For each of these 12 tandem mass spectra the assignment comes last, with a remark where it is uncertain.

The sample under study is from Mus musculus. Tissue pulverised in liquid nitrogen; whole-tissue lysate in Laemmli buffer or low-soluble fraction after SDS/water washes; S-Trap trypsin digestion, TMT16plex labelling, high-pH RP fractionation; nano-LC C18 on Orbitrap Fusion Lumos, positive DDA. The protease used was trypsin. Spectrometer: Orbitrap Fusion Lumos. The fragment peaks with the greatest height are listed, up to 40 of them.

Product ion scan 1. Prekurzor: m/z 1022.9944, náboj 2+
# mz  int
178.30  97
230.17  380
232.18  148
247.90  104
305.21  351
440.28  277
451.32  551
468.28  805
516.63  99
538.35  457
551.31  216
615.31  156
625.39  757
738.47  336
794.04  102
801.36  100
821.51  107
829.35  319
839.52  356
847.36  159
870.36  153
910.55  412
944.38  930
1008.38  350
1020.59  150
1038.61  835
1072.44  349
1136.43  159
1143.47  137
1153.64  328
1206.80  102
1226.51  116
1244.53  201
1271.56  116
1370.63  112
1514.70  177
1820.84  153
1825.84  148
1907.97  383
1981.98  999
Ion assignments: 305.21 [tag ion], 440.28 [a1], 451.32 [y1], 468.28 [b1], 538.35 [y2], 551.31 [b2-CH4SO], 615.31 [b2], 625.39 [y3], 738.47 [y4], 821.51 [y5-H2O], 829.35 [b4-CH4SO], 839.52 [y5], 910.55 [y6], 1020.59 [y7-H2O], 1038.61 [y7]
First choice: [+304.2071]-YM[+15.9949]C[+45.9877]ENQATISSK[+304.2071] (90%)
Source protein: Albumin (Alb, P07724)

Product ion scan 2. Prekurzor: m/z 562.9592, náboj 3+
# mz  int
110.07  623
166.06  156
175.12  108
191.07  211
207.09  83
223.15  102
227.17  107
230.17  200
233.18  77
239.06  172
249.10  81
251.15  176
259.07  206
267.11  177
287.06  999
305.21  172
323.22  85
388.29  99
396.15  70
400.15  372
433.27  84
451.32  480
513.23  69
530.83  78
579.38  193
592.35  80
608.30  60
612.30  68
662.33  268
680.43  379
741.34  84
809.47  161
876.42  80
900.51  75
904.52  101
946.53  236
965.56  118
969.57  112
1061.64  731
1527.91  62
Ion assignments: 110.07 [immonium H], 223.15 [internal-HL-CO], 227.17 [internal-LL], 249.10 [internal-EH-H2O], 251.15 [internal-HL], 259.07 [a2], 267.11 [internal-EH], 287.06 [b2], 305.21 [tag ion], 396.15 [internal-EHE], 400.15 [b3], 451.32 [y1], 513.23 [b4], 579.38 [y2], 612.30 [b5], 680.43 [y3], 741.34 [b6], 809.47 [y4], 946.53 [y5]
First choice: C[+45.9877]HLLVEHETQK[+304.2071] (90%)

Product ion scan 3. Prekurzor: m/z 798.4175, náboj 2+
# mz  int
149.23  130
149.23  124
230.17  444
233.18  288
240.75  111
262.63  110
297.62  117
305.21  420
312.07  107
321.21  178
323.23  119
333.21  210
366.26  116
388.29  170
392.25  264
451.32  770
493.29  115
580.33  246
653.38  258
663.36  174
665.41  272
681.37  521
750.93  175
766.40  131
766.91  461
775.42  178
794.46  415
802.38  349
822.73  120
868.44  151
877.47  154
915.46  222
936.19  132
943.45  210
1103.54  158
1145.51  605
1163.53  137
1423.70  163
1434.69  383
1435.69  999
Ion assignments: 305.21 [tag ion], 392.25 [b1], 451.32 [y1], 493.29 [b2], 580.33 [b3], 653.38 [y3], 663.36 [b4-H2O], 681.37 [b4], 794.46 [b5], 802.38 [y4], 915.46 [y5], 943.45 [b6], 1103.54 [y7], 1145.51 [b8]
First choice: [+304.2071]-STSTIC[+45.9877]SDK[+304.2071] (90%)

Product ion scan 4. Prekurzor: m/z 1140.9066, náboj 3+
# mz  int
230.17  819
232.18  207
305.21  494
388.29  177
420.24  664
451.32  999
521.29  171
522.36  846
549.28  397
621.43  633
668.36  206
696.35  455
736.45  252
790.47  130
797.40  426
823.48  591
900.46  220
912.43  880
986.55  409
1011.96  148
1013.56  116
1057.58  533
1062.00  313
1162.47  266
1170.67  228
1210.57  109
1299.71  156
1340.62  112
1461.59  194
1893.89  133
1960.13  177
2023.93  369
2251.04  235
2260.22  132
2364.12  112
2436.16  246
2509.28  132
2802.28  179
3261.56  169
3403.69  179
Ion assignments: 305.21 [tag ion], 420.24 [b1], 451.32 [y1], 521.29 [a2], 522.36 [y2], 549.28 [b2], 621.43 [y3], 668.36 [a3], 696.35 [b3], 736.45 [y4], 790.47 [internal-K[+304.2071]EVE], 797.40 [b4], 823.48 [y5], 912.43 [b5], 986.55 [y6], 1011.96 [b12++], 1057.58 [y7], 1162.47 [b7], 1170.67 [y8], 1299.71 [y9], 1461.59 [b10], 1893.89 [b11], 1960.13 [y12], 2251.04 [b14], 2364.12 [b15], 2509.28 [y17]
First choice: [+304.2071]-DEFTN[+0.9840]TC[+45.9877]PSDK[+304.2071]EVEIAYSDVAK[+304.2071] (90%)
Source protein: Chloride intracellular channel protein 4 (Clic4, Q9QYB1)

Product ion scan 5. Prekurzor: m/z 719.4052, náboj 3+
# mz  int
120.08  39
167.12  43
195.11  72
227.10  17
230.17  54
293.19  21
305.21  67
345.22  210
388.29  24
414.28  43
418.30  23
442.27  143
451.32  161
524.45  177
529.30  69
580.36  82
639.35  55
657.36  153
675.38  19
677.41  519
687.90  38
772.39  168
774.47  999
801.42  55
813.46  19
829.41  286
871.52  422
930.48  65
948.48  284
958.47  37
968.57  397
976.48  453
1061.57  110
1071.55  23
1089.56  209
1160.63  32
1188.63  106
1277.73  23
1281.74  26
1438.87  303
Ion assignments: 120.08 [immonium F], 167.12 [internal-PP-CO], 195.11 [internal-PP], 227.10 [internal-PE], 305.21 [tag ion], 414.28 [a1], 442.27 [b1], 451.32 [y1], 529.30 [b2], 580.36 [y2], 639.35 [b3-H2O], 657.36 [b3], 677.41 [y3], 772.39 [b4], 774.47 [y4], 801.42 [a5], 829.41 [b5], 871.52 [y5], 948.48 [a6], 958.47 [b6-H2O], 968.57 [y6], 976.48 [b6], 1061.57 [a7], 1071.55 [b7-H2O], 1089.56 [b7], 1160.63 [a8], 1188.63 [b8]
First choice: (tmtpro)-HSQN(deam)GFIVPPPPEK(tmtpro) (99%)
Monoisotopic mass: 2155.1923 Da; Explained intensity: 83%; Bonds covered: 13 of 13; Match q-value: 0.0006; Source protein: Sorting nexin-1 (Snx1, Q9WV80); Order taken from the database: none

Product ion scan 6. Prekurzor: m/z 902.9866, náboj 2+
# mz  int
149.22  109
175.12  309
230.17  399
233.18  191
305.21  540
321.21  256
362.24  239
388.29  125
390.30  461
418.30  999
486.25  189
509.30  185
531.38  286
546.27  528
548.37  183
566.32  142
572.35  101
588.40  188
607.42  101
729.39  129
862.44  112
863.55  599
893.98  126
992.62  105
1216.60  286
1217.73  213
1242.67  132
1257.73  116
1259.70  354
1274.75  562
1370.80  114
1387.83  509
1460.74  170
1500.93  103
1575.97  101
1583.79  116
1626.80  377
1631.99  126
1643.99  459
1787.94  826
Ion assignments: 175.12 [y1], 305.21 [tag ion], 546.27 [y4-NH3], 572.35 [b2-NH3], 862.44 [y7], 893.98 [precursor-H2O++], 1216.60 [y10], 1242.67 [b8], 1460.74 [b9]
First choice: (tmtpro)-QRPEQGLEW(diox)IGR (40%)

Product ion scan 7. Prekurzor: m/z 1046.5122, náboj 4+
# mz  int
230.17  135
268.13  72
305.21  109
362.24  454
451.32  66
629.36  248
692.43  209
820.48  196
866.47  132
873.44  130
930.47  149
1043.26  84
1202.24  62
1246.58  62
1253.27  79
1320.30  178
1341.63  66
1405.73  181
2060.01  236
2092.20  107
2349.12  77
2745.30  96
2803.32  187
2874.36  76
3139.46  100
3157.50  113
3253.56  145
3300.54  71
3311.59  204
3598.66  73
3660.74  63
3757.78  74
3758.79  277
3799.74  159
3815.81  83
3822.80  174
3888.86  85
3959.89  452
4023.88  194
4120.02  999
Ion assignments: 268.13 [internal-PP(ox)G], 305.21 [tag ion], 362.24 [b1], 451.32 [y1], 629.36 [b4], 692.43 [y4], 820.48 [y6], 866.47 [b7-CH4SO], 873.44 [b6], 930.47 [b7], 1405.73 [y12], 2349.12 [y22], 2745.30 [y26], 3139.46 [y31-NH3], 3253.56 [y32], 3660.74 [y37-CH4SO], 3757.78 [y38-CH4SO], 3758.79 [y38-CH4SO 13C]
First choice: (tmtpro)-GPP(ox)GPM(ox)GPP(ox)GLAGPP(ox)GESGREGSP(ox)GAEGSP(ox)GRDGAP(ox)GAK(tmtpro) (20%); alternatively (tmtpro)-GPP(ox)GP(ox)MGPP(ox)GLAGPP(ox)GESGREGSP(ox)GAEGSP(ox)GRDGAP(ox)GAK(tmtpro) (10%)
The doubt is over which residue is modified.

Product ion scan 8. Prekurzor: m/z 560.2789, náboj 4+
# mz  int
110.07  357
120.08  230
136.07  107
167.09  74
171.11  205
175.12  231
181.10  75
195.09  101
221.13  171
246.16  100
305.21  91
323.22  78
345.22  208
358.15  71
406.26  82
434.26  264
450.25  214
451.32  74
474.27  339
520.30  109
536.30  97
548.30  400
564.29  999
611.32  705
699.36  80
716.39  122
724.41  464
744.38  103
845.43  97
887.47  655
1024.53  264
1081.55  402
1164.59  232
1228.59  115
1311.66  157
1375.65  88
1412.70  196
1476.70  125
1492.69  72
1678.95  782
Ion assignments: 110.07 [immonium H], 120.08 [immonium F], 136.07 [immonium Y], 167.09 [internal-GH-CO], 171.11 [internal-VA], 175.12 [y1], 195.09 [internal-GH], 246.16 [y2], 305.21 [tag ion], 345.22 [y3], 358.15 [internal-GHY], 406.26 [a1], 434.26 [b1], 474.27 [y4], 520.30 [a2], 548.30 [b2], 611.32 [y5], 724.41 [y6], 887.47 [y7], 1024.53 [y8], 1081.55 [y9], 1492.69 [y12]
First choice: (tmtpro)-ENPTTFM(diox)GHYLHEVAR (80%)

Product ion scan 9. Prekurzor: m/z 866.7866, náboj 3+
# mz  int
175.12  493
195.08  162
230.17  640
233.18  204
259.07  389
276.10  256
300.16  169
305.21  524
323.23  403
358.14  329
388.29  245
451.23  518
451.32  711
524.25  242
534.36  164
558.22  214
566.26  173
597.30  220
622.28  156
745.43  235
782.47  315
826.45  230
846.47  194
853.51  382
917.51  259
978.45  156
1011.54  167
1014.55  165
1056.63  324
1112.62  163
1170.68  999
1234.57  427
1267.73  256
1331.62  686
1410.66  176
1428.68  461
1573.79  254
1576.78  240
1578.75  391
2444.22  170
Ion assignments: 175.12 [y1], 300.16 [internal-GLE], 305.21 [tag ion], 451.23 [y3], 524.25 [internal-PPSNAG], 566.26 [y4], 1056.63 [b3], 1170.68 [b4], 1234.57 [y11], 1267.73 [b5], 1331.62 [y12], 1410.66 [y13-H2O], 1428.68 [y13]
First choice: (tmtpro)-K(tmtpro)W(kyn)ENPPPSNAGLEDFER (40%)

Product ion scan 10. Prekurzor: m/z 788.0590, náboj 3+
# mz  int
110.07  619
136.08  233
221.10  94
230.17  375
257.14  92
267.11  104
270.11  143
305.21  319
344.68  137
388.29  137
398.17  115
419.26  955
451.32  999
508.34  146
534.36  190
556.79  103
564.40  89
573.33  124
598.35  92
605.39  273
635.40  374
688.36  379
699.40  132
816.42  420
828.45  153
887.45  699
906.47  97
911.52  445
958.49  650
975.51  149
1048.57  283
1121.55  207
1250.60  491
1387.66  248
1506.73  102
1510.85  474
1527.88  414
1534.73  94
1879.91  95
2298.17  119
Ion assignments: 110.07 [immonium H], 136.08 [immonium Y], 267.11 [internal-EH], 270.11 [internal-PGN(deam)], 305.21 [tag ion], 398.17 [internal-PGN(deam)Q], 419.26 [b1], 451.32 [y1], 534.36 [y2-CH4SO], 556.79 [y6++], 573.33 [b3], 598.35 [y2], 635.40 [y3-CH4SO], 688.36 [b4], 699.40 [y3], 816.42 [b5], 828.45 [y4], 887.45 [b6], 911.52 [y5-CH4SO], 958.49 [b7], 975.51 [y5], 1048.57 [y6-CH4SO], 1121.55 [b8], 1250.60 [b9], 1387.66 [b10], 1506.73 [a11], 1534.73 [b11], 1879.91 [y14-CH4SO]
First choice: (tmtpro)-NPGN(deam)QAAYEHFETM(ox)K(tmtpro) (99%)
Monoisotopic mass: 2361.1556 Da; Explained intensity: 78%; Bonds covered: 13 of 14; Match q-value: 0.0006; Source protein: Vinculin (Vcl, Q64727); Order taken from the database: P2-G3

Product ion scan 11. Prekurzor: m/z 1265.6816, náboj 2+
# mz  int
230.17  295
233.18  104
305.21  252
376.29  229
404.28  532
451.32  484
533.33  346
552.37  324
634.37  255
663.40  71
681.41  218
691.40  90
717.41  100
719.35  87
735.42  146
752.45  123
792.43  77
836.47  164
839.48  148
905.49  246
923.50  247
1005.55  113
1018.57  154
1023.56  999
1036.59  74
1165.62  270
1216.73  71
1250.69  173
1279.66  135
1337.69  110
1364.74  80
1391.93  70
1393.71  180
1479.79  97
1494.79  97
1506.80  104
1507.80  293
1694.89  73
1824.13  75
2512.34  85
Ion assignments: 305.21 [tag ion], 376.29 [a1], 404.28 [b1], 451.32 [y1], 533.33 [b2], 552.37 [y2], 634.37 [b3], 663.40 [y3-H2O], 681.41 [y3], 717.41 [b4-H2O], 735.42 [b4], 752.45 [y4], 836.47 [b5], 839.48 [y5], 905.49 [b6-H2O], 923.50 [b6], 1005.55 [y7-H2O], 1018.57 [b7-H2O], 1023.56 [y7], 1036.59 [b7], 1165.62 [b8], 1250.69 [y10], 1279.66 [b9], 1364.74 [y11], 1393.71 [b11], 1506.80 [b12], 1507.80 [b12 13C]
First choice: (tmtpro)-VETTTSLENGGLPSSAETK(tmtpro) selected as M+1 (99%)
Monoisotopic mass: 2528.3467 Da; Explained intensity: 83%; Bonds covered: 16 of 18; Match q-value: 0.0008; Source protein: Clustered mitochondria protein homolog (Cluh, Q5SW19); Order taken from the database: P13-S14

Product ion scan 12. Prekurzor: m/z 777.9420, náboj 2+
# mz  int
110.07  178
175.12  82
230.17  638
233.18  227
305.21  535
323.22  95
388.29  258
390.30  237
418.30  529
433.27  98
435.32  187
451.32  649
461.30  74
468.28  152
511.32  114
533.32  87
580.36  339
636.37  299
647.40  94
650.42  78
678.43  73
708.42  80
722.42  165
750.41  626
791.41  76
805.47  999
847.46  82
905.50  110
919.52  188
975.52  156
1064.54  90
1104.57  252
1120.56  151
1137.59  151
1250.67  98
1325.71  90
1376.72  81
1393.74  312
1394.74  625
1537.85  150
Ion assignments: 305.21 [tag ion], 390.30 [a1], 418.30 [b1], 451.32 [y1], 580.36 [y2], 636.37 [b2], 708.42 [y3], 722.42 [a3], 750.41 [b3], 805.47 [y4], 847.46 [b4], 919.52 [y5], 975.52 [b5], 1104.57 [b6], 1120.56 [y6-NH3], 1137.59 [y6]
First choice: (tmtpro)-LW(diox)NPQEK(tmtpro) (90%)
Monoisotopic mass: 1553.8699 Da; Explained intensity: 57%; Bonds covered: 6 of 6; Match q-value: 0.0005; Source protein: Striatin-3 (Strn3, Q9ERG2); Order taken from the database: none